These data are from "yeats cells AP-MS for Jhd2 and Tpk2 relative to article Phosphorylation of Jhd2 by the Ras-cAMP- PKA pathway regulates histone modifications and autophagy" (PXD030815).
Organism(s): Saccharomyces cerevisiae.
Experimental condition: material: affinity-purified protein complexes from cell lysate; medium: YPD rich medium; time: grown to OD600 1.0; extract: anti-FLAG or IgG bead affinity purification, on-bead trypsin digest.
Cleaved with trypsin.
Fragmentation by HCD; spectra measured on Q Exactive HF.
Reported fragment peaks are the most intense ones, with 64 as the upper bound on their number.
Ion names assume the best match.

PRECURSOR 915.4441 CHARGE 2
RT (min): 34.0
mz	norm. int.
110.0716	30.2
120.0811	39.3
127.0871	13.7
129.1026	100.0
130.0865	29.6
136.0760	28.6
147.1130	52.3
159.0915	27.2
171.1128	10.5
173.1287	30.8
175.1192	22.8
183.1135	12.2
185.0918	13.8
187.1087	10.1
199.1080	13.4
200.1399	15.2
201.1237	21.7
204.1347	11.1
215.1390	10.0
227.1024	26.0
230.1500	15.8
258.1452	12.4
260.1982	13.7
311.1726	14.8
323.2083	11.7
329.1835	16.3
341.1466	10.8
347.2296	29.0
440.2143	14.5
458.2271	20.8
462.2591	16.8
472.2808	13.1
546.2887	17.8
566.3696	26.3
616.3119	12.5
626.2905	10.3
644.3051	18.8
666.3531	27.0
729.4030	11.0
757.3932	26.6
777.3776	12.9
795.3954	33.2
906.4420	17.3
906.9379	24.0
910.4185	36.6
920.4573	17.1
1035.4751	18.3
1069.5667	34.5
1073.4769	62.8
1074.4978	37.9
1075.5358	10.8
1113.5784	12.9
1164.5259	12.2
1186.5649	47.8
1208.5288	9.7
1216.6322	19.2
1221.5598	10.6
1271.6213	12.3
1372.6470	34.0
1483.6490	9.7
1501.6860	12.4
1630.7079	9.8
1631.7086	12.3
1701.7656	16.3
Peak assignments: 147.11 = y1, 260.20 = y2, 347.23 = y3, 462.26 = y4, 666.35 = y6, 795.40 = y7, 910.42 = y8, 1073.48 = y9, 1186.56 = y10, 1372.65 = y11, 1501.69 = y12, 1630.71 = y13, 1701.77 = y14, 200.14 = b2, 329.18 = b3, 458.23 = b4, 644.31 = b5, 757.39 = b6, 920.46 = b7, 1035.48 = b8, 1164.53 = b9, 1221.56 = b10, 1483.65 = b12, 129.10 = y1-H2O, 130.09 = y1-NH3, 777.38 = y7-H2O, 183.11 = b2-NH3, 311.17 = b3-H2O, 440.21 = b4-H2O, 626.29 = b5-H2O, 616.31 = a5, 906.44 = p-H2O^2, 906.94 = p-NH3^2, 173.13 = internal SI-CO, 201.12 = internal SI, 120.08 = imm(F), 136.08 = imm(Y), 159.09 = imm(W), 1631.71 = y13 M+1
Proposed sequence: KAEEWLYDEGFDSIK
ID confidence: 90%
Modified residues: none
Formula: C84H120N18O28
Theoretical neutral mass: 1828.8519 Da
Mass error: +11.9 ppm
Cleavages seen: 14 of 14
Source protein: Heat shock protein homolog SSE1 (SSE1, P32589)
Position in protein: 607-621
Taxon: Saccharomyces cerevisiae
Neutral mass: 1828.874 Da
Order taken from the database: none